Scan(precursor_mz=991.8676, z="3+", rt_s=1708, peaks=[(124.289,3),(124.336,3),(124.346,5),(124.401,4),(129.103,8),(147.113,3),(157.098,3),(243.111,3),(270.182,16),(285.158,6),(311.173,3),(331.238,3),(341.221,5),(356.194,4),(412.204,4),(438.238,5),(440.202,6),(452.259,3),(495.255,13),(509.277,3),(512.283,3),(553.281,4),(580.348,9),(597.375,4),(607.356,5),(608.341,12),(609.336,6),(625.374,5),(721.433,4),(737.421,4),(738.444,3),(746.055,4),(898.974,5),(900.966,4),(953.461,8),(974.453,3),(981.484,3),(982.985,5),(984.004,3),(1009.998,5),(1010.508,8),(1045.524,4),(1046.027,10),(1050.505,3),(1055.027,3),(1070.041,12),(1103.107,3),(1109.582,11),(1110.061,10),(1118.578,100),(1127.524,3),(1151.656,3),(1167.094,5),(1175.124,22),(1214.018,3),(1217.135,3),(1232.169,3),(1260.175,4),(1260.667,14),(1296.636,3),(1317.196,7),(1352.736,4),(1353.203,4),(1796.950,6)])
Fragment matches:
y1 +K 147.113
y3 +LA 331.238
y5 +YD 609.336
y6 +K 737.421
y10 1109.582
y16 1796.950
y16(2+) 898.974
y19(2+) +PNM 1070.041
y20(2+) +P 1118.578
y21(2+) +L 1175.124
y23(2+) +GI 1260.175
y24(2+) +N 1317.196
b2 +GV 157.098
b3 +I 270.182
b4 +A 341.221
b6 +NG 512.283
b7 +I 625.374
b8 +L 738.444
b5-NH3 438.238
b6-NH3 495.255
b7-H2O 607.356
b7-NH3 608.341
b8-NH3 721.433
b22-H2O(2+) 1110.061
a2 129.103
a7 597.375
QN internal 243.111
NGI internal 285.158
IANG internal 356.194
PPNM internal 440.202
Candidates, best first:
1. GVIANGILPPNMPGYKQNPAGFKYDLAK, probability 99%
PTMs: none
Molecular formula: C137H213N35O37S
Theoretical neutral mass: 2972.5582 Da
Precursor mass error: +7.6 ppm
Explained intensity: 66%
Protein match: Heme-binding protein A (DEACI_0294, A0A8S0W1P5)
Protein positions: 364-391
Neutral mass: 2972.581 Da

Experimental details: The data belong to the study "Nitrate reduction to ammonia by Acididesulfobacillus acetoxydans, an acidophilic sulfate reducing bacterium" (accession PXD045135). The material is from Acididesulfobacillus acetoxydans. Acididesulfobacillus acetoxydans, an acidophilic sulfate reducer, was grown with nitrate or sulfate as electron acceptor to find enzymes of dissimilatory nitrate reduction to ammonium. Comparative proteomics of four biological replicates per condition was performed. The sample: strain: DSM 29876; material: cells; medium: anoxic basal medium with glycerol and yeast extract; time: mid-exponential phase; treatment: nitrate as electron acceptor (20 mM nitrate). Protease used: trypsin. How were the spectra acquired? On Orbitrap Exploris 480, using HCD.